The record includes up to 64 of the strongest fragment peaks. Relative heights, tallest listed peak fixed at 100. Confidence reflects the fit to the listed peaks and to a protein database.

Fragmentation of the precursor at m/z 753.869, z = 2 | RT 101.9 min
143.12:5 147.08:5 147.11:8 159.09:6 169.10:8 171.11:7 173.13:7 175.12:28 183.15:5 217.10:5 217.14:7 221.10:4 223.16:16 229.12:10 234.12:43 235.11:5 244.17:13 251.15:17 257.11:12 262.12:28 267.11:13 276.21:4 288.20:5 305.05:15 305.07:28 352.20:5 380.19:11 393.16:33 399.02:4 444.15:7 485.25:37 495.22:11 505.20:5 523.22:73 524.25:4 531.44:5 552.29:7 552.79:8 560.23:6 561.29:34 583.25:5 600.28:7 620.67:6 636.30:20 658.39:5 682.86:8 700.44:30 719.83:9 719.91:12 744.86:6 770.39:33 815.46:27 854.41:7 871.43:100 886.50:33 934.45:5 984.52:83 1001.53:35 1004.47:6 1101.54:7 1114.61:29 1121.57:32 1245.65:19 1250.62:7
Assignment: (fo)-DIEHLTGLDFYR (confidence 85%)
Formula: C68H99N17O22; Source protein: Autotaxin (Enpp2, Q9R1E6); Organism: Mus musculus; Measured neutral mass: 1505.723 Da
Peak annotations: y7 at 871.43, y8 at 984.52, b4 at 523.22, y3 at 485.25, y9++ at 561.29, y6 at 770.39, y9 at 1121.57, y1 at 175.12, b5 at 636.30, int. HL at 251.15, int. HL-CO at 223.16, int. EH at 267.11, b2 at 257.11, a4 at 495.22, int. IEH at 380.19, a2 at 229.12, y9-H2O++ 13C at 552.79, y9-H2O++ at 552.29, y7-NH3 at 854.41, y4 at 600.28, int. GL at 171.11, y10 at 1250.62, precursor-H2O++ at 744.86, b9-H2O at 1004.47, b4-H2O at 505.20, int. HLT at 352.20, int. GL-CO at 143.12, y4-NH3 at 583.25

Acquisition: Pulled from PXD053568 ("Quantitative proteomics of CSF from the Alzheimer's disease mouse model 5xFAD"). organism=Mus musculus. The study tests how amyloid pathology in the 5xFAD Alzheimer's disease mouse model changes the cerebrospinal fluid proteome, using an improved CSF collection method. CSF from 7-month-old 5xFAD mice and wild-type littermates (n = 5 each) was analysed by label-free LC-MS/MS with both data-dependent and data-independent acquisition. The sample: material: cerebrospinal fluid. Cleaved with trypsin. Spectra were acquired by HCD fragmentation; the instrument was Q Exactive HF.